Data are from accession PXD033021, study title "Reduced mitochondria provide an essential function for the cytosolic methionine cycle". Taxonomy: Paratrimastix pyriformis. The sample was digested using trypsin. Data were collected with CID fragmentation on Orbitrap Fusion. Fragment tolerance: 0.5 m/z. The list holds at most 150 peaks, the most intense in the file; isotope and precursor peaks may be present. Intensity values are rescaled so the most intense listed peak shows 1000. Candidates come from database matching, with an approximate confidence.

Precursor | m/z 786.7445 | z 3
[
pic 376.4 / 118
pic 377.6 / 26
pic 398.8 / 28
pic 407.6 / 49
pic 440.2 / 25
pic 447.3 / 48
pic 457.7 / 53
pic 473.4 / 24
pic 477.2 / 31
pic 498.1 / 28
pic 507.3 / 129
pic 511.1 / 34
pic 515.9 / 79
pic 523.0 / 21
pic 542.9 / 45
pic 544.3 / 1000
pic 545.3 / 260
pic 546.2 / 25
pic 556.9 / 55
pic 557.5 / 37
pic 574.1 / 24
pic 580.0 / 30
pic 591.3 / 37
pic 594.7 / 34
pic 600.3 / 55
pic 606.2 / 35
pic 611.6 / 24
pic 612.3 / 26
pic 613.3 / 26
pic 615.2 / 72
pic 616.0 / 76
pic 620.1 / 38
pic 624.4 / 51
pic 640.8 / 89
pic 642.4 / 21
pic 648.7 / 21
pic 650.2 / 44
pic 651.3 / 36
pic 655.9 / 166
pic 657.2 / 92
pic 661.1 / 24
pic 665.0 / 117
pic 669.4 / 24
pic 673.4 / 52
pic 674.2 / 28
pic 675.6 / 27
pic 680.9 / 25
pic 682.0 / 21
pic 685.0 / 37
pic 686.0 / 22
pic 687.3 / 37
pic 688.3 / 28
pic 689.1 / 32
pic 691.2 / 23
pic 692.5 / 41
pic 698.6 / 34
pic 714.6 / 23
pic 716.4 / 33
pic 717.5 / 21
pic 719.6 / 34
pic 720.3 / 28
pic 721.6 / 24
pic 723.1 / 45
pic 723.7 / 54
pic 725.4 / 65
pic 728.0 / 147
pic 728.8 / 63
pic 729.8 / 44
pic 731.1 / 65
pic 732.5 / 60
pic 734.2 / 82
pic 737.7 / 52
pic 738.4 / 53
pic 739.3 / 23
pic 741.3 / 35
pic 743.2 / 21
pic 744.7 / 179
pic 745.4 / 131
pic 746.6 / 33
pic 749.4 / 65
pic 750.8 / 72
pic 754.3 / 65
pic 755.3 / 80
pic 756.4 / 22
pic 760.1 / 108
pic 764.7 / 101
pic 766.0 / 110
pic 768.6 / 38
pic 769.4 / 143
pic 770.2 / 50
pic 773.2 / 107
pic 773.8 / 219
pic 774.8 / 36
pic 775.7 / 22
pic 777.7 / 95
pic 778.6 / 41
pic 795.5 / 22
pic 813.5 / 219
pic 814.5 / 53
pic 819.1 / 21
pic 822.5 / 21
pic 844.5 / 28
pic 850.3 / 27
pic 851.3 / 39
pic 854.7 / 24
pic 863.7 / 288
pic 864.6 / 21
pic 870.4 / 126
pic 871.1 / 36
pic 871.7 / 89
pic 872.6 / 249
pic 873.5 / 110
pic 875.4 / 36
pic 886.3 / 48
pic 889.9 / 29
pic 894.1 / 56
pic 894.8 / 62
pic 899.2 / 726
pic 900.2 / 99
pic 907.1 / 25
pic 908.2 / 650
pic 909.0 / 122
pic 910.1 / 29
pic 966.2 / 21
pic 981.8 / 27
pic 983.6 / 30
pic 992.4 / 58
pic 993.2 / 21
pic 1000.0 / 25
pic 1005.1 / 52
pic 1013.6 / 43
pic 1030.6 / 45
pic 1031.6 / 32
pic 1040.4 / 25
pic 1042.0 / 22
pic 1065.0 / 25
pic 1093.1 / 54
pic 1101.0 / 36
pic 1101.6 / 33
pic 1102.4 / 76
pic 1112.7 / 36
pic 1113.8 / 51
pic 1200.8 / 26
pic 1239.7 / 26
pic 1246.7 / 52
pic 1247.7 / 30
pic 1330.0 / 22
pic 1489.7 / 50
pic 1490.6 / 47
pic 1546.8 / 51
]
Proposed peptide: [TMT6plex]-FVHGDEVVSEC[Carbamidomethyl]GPTAPAK[TMT6plex] (high)
PTMs: a TMT 6/10/11-plex tag on the N-terminus, carbamidomethylation on C11 and a TMT 6/10/11-plex tag on K18
Molecular formula: C98[13C]8H166N24[15N]2O32S
Theoretical neutral mass: 2357.2091 Da
Mass error: +1.1 ppm
Matched intensity: 41%
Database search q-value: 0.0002
From protein: Oligoendopeptidase f (PAPYR_5209, A0ABQ8UMJ6)
Position in protein: 678-695
Stretches of unproven order: F1-V7, S9-E10
Explained peaks:
mz,ion
376.4,y1
377.6,y1 M+1
447.3,y2
507.3,b7^2+
544.3,y3
545.3,y3 M+1
665.0,b10^2+
716.4,y5
744.7,b11^2+
764.7,b12-H2O^2+
773.8,b12^2+
813.5,y6
814.5,y6 M+1
870.4,y7
872.6,b14^2+
899.2,b15-H2O^2+
908.2,b15^2+
1246.7,y10
1247.7,y10 M+1